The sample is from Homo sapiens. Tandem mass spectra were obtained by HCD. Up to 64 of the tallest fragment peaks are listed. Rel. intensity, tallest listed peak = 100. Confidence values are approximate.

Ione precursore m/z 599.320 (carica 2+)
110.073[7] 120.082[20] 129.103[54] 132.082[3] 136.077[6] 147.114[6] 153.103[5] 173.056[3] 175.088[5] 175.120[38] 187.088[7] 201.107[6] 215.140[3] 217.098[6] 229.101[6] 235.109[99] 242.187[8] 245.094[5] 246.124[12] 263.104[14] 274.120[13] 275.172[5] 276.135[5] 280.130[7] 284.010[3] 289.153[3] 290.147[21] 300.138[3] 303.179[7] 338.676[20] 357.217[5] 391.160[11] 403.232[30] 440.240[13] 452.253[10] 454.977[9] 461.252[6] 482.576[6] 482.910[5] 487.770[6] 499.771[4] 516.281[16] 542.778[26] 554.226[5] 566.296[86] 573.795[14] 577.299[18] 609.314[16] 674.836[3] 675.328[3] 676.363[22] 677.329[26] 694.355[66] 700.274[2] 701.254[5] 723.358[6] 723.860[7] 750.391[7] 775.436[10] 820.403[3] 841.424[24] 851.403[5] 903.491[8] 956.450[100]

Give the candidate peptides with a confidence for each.
LKDFQYIDR (confidence 0.99)

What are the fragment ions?
immonium F = 120.082, immonium Y = 136.077, y1 = 175.120, int. DF-CO = 235.109, b2 = 242.187, int. DF = 263.104, int. FQ = 276.135, y2 = 290.147, y5-H2O^2 = 338.676, b3 = 357.217, int. DFQ = 391.160, y3 = 403.232, y8^2 = 542.778, int. DFQY = 554.226, y4 = 566.296, y5-NH3 = 677.329, y5 = 694.355, y6 = 841.424, y7 = 956.450

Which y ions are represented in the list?
y1, y2, y3, y4, y5, y6, y7 and y8.

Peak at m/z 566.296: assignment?
m/z: 566.296 | Ion: y4 | Description: the last 4 residues (YIDR), charge 1+